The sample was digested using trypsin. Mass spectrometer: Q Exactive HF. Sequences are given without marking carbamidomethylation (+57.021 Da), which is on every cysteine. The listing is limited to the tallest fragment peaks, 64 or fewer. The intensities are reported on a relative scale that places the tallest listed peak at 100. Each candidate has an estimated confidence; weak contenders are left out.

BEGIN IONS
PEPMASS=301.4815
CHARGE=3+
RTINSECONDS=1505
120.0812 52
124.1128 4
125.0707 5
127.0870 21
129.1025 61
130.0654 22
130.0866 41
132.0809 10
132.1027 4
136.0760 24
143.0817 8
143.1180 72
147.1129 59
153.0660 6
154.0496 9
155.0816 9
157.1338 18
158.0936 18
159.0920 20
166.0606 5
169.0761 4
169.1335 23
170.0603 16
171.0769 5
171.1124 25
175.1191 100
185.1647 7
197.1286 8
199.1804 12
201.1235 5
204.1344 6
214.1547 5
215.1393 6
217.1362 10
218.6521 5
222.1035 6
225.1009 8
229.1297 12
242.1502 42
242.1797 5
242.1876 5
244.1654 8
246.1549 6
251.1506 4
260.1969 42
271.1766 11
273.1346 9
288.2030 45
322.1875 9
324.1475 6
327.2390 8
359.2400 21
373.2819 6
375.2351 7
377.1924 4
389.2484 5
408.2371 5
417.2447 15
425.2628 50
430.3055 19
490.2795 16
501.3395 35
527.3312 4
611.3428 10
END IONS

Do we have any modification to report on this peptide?
Yes, it is modified: oxidation on M3.

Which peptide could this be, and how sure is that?
GSM[Oxidation]WHLR
Conf.: 0.98
Close rivals: none

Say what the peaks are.
158.0936 y1-NH3 | 159.0920 imm(W) | 175.1191 y1 | 271.1766 y2-NH3 | 288.2030 y2 | 408.2371 y3-NH3 | 425.2628 y3 | 611.3428 y4